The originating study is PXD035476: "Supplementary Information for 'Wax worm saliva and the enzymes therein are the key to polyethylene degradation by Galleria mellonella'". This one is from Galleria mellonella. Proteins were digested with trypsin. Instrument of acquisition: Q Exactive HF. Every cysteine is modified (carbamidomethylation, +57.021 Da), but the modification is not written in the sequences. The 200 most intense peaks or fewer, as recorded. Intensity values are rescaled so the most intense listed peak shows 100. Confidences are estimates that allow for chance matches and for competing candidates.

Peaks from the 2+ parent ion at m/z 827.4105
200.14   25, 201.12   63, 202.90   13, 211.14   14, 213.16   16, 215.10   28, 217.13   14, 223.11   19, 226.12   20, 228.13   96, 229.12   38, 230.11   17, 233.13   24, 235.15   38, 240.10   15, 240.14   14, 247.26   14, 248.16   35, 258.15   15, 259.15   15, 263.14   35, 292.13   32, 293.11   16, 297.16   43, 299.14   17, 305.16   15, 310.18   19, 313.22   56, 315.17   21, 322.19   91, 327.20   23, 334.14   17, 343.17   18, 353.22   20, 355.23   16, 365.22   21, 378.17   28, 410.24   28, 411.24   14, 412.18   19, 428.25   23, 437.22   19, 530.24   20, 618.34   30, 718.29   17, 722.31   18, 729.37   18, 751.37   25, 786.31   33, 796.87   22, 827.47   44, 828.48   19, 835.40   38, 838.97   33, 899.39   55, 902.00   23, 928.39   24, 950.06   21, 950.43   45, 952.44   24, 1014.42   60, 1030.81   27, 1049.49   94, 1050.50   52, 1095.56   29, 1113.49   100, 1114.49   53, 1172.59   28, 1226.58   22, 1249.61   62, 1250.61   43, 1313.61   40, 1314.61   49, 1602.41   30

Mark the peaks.
200.14 = a3; 228.13 = b3; 240.14 = internal-GIS-H2O; 258.15 = internal-GIS; 305.16 = y2-NH3; 315.17 = internal-GGIS; 322.19 = y2; 410.24 = b5-H2O; 411.24 = b5-H2O M+1; 428.25 = b5; 437.22 = y3; 722.31 = y6-CH4SO; 786.31 = y6; 835.40 = y7-CH4SO; 899.39 = y7; 950.43 = y8-CH4SO; 1014.42 = y8; 1049.49 = y9-CH4SO; 1113.49 = y9; 1114.49 = y9 M+1; 1226.58 = y10; 1249.61 = y11-CH4SO; 1250.61 = y11-CH4SO M+1; 1313.61 = y11; 1314.61 = y11 M+1

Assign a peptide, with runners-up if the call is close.
LGGISIVDLSM[Oxidation]DDFR (confidence 99%)

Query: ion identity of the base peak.
Ion: y9. m/z: 1113.49. Corresponds to the last 9 residues (VDLSMDDFR), charge 1+.

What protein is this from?
Chitinase-like protein EN03 isoform X1 (LOC113519442, A0A6J1X3D8), residues 410 to 424 (shared; other genes: 1).

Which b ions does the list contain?
b3 and b5.